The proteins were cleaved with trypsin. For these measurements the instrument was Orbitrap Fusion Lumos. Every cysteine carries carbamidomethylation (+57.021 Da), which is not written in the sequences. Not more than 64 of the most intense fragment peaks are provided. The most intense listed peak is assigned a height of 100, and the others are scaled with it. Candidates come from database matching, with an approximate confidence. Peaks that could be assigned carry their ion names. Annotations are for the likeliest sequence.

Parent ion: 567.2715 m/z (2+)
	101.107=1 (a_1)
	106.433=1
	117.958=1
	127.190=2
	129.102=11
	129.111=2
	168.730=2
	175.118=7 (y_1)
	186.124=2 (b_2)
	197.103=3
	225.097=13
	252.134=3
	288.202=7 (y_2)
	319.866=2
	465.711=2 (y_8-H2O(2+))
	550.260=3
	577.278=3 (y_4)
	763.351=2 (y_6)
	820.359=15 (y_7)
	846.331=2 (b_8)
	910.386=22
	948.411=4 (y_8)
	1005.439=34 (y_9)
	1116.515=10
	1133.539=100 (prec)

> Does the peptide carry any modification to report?
Modifications to report: none.

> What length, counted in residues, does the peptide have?
10 amino acid residues.

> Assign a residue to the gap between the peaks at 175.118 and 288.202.
With a residue mass of 113.084, leucine or isoleucine (L/I) matches the gap of 113.084.

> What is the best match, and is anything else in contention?
KGQGGECEIR, probability 99%

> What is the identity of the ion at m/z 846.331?
m/z 846.331 is identified as b_8, representing the first 8 residues (KGQGGECE), charge 1+.

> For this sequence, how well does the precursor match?
The calculated m/z comes out at 567.2720, for an error of -0.9 ppm.

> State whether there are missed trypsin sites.
Uncut after K1; total 1.